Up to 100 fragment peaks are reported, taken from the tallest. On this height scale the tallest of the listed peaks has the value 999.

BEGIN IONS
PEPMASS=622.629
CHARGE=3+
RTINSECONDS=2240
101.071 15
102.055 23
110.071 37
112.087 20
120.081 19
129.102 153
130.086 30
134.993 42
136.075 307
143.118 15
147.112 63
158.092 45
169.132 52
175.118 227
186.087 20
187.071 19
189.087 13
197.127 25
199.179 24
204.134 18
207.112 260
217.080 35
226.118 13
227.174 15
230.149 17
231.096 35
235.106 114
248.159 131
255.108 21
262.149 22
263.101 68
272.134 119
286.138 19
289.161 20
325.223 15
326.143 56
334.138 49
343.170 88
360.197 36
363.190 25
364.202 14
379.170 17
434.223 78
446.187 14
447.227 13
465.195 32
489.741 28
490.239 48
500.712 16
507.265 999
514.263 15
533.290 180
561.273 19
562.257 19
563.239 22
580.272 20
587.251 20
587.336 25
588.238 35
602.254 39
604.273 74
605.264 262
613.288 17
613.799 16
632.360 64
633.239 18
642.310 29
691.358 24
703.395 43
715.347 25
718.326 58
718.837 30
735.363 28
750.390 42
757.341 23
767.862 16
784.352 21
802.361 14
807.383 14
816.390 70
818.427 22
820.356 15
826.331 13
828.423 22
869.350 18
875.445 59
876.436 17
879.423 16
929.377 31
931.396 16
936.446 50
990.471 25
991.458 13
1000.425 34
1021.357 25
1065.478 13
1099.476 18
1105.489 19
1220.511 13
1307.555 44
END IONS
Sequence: YAPVKSDDN[Deamidated]GDAVVADTK (prob. 0.98)
Mods: deamidation on N9; Calculated monoisotopic mass: 1864.8691 Da; Matched intensity: 36%; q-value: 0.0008; From protein: Sigma-54 dependent response regulator (VC_2135, Q9KQ67); Protein positions: 120-137; Neutral mass: 1864.865 Da
Fragment annotation: {"129.10": "y1-H2O", "130.09": "y1-NH3", "136.08": "imm. Y", "147.11": "y1", "207.11": "a2", "230.15": "y2-H2O", "235.11": "b2", "248.16": "y2", "286.14": "int. DAV", "325.22": "int. PVK", "363.19": "y3", "434.22": "y4", "446.19": "int. KSDD", "533.29": "y5", "602.25": "y12-NH3++", "632.36": "y6", "642.31": "int. PVKSDD", "703.40": "y7", "718.33": "y14++", "767.86": "y15++", "807.38": "y16-H2O++", "816.39": "y16++", "818.43": "y8", "875.45": "y9", "990.47": "y10", "1105.49": "y11", "1220.51": "y12", "1307.56": "y13"}

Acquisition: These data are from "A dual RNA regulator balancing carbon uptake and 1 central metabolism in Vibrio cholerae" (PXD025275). Organism of origin: Vibrio cholerae O1 biovar El Tor str. N16961. Recorded for this sample: material: cell lysate immunoprecipitate; genotype: wild type with SPA-tagged vcdP over-expression plasmid; treatment: anti-FLAG pull-down; medium: LB; time: mid-log phase. The sample was digested using trypsin. MS instrument: Q Exactive Plus | fragmentation: HCD.